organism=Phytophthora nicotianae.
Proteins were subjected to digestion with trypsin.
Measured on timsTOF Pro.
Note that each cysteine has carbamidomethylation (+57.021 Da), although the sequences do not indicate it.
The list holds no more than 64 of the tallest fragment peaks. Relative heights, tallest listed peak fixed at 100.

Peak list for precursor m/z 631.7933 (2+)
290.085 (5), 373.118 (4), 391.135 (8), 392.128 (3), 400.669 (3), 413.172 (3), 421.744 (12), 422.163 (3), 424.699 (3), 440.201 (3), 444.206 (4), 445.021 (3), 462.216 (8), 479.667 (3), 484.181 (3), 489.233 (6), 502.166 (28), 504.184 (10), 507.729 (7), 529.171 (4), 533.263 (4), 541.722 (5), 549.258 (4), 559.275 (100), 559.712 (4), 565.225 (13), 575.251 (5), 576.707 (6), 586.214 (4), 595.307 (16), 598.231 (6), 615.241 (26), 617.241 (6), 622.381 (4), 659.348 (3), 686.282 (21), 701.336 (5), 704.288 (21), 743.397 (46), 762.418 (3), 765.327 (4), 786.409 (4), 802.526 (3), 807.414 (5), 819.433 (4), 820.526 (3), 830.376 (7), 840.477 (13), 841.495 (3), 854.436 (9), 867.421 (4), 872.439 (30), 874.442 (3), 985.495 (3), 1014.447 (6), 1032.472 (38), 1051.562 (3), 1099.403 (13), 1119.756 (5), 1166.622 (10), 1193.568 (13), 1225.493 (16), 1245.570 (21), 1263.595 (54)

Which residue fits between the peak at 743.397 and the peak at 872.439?
Observed 129.042, residue mass 129.043, matched to glutamate (E).

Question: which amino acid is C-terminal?
Lysine (K)

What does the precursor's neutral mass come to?
The expression (m/z − 1.00728) × 2 evaluates to 1261.572 Da.

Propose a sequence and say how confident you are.
ETCELAPGEEK (strong)

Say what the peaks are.
b(3)-H2O: 373.118
internal PGEE: 413.172
y(4)-H2O: 444.206
b(4)-H2O: 502.166
y(9)-H2O²⁺: 507.729
y(5): 559.275
b(5)-H2O: 615.241
b(6)-H2O: 686.282
y(7): 743.397
y(8)-H2O: 854.436
y(8): 872.439
y(9): 1032.472

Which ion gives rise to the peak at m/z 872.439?
Peak m/z 872.439 -> y(8): the last 8 residues (ELAPGEEK), charge 1+.